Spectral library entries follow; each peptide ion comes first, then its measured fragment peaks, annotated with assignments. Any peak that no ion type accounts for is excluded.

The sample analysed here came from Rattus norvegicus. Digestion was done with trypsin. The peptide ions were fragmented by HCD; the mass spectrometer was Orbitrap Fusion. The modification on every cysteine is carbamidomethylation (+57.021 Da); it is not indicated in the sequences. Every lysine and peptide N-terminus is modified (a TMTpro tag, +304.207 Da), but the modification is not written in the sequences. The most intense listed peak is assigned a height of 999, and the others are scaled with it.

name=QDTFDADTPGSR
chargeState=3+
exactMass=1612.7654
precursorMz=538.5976
# M/Z;intensity;Ion
120.081;999;immonium F
155.082;112;internal-PG
158.093;55;y1-NH3
175.119;210;y1
208.616;45;y4++
242.113;43;internal-PGS
263.103;54;internal-FD
305.215;491;intact tag
399.199;119;y4-NH3
416.225;294;y4
433.273;270;b1
517.274;314;y5
548.301;705;b2
621.353;106;a3
631.338;216;b3-H2O
632.302;41;y6
649.349;403;b3
703.338;109;y7
818.365;38;y8
$$$$
Estimated confidence: 99%